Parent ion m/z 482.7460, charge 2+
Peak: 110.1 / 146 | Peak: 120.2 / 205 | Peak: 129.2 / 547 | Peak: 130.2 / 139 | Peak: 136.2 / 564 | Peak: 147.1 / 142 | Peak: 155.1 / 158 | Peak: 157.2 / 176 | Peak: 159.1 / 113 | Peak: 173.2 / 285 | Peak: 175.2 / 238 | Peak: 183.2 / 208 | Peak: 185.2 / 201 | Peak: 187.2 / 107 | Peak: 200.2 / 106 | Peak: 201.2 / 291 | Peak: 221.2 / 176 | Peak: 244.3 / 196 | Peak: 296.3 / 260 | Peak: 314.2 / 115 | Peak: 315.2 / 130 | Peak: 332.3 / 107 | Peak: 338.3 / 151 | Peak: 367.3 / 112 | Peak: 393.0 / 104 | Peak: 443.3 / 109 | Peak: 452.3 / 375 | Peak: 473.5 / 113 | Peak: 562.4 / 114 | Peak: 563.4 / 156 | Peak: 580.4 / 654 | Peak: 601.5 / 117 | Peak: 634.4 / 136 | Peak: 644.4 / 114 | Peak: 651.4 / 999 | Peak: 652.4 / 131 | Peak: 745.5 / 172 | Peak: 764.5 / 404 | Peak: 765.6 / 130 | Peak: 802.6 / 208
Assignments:
136.2: imm. Y
157.2: y1-H2O
173.2: a2
175.2: y1
183.2: b2-H2O
201.2: b2
296.3: b3-H2O
314.2: b3
338.3: y2
367.3: b4-H2O
452.3: y3
563.4: y4-NH3
580.4: y4
634.4: y5-NH3
651.4: y5
652.4: y5 isotope
764.5: y6
765.6: y6 isotope
Match: EALAQNYR (99%)
Modified residues: none | Precursor mass error: +0.1 ppm | Intensity explained: 60% | Cleavages seen: 6 of 7 | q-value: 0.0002 | Protein: Outer membrane protein (DR_0379, Q9RXD5) | Position in protein: 141-148 | Organism: Deinococcus radiodurans | Stretches of unproven order: E1-A2

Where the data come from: Enzyme used for proteolysis: trypsin. The peptide ions were fragmented by HCD. Fragment masses are of low resolution, good to about 0.5 m/z.